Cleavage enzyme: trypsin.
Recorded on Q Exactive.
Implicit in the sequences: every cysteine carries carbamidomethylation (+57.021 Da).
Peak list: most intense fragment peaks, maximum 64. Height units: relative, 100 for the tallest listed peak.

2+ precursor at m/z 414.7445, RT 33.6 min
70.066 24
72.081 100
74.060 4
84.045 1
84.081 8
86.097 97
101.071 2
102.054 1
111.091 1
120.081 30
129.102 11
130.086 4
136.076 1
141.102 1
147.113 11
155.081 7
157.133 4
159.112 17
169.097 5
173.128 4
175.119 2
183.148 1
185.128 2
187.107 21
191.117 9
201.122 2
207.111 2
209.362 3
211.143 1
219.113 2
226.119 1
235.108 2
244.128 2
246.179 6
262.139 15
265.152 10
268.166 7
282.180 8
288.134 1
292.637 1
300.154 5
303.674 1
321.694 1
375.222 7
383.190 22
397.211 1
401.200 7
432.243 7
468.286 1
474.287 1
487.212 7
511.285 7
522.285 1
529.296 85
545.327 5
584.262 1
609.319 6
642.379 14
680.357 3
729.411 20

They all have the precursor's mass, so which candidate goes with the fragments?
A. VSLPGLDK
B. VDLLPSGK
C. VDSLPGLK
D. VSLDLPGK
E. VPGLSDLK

A
Ion types: b and y; matched: 10 for A, 2 for B, 2 for C, 7 for D and 3 for E.

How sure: near certain
Peak labels: 70.066 = imm P, 72.081 = imm V, 84.081 = imm K-NH3, 86.097 = imm L/I, 129.102 = y1-H2O, 130.086 = y1-NH3, 147.113 = y1, 155.081 = internal-PG, 159.112 = a2, 169.097 = b2-H2O, 173.128 = internal-SL-CO, 183.148 = internal-LP-CO, 187.107 = b2, 201.122 = internal-SL, 211.143 = internal-LP, 244.128 = y2-H2O, 262.139 = y2, 265.152 = y5(2+), 268.166 = internal-LPG, 282.180 = b3-H2O, 321.694 = y6(2+), 375.222 = y3, 383.190 = internal-PGLD, 432.243 = y4, 511.285 = y5-H2O, 529.296 = y5, 642.379 = y6, 729.411 = y7